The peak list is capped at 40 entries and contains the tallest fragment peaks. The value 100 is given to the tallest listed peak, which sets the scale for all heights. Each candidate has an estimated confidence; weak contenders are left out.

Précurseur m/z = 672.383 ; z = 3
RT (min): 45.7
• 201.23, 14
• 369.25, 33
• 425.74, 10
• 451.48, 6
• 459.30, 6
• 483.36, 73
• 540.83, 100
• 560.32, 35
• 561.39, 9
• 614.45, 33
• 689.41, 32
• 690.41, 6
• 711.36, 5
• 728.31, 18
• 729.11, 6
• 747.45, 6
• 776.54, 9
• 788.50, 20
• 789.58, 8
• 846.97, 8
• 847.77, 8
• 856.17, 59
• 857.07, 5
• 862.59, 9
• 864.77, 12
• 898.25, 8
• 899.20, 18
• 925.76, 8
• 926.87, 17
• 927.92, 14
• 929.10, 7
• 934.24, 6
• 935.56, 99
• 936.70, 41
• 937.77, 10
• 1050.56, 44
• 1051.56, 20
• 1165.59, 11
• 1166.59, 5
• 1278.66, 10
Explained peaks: 369.25 b1(2+); 425.74 b2(2+); 459.30 y4; 483.36 b3(2+); 540.83 b4(2+); 560.32 y5; 561.39 y5+i; 614.45 b5(2+); 689.41 y6; 690.41 y6+i; 728.31 b7(2+); 788.50 y7; 789.58 y7+i; 864.77 b10(2+); 935.56 y8; 936.70 y8+i; 1050.56 y9; 1051.56 y9+i; 1165.59 y10; 1166.59 y10+i; 1278.66 y11
Best candidate: [+304.2054]-K[+304.2054]LDDFVETGNIR
Estimated confidence: 0.99
Chemical formula: C75[13C]14H147N23[15N]2O27; Bonds covered: 9 of 11

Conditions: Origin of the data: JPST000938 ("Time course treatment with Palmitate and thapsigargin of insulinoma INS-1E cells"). organism=Rattus rattus. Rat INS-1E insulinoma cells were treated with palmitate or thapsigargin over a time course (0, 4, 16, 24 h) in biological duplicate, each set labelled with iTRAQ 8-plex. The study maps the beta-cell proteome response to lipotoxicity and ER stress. Proteolysis was carried out with trypsin. The fragmentation method was CID, and the measurements were made on LTQ Orbitrap Velos. MS2 resolution: low (0.5 m/z tolerance).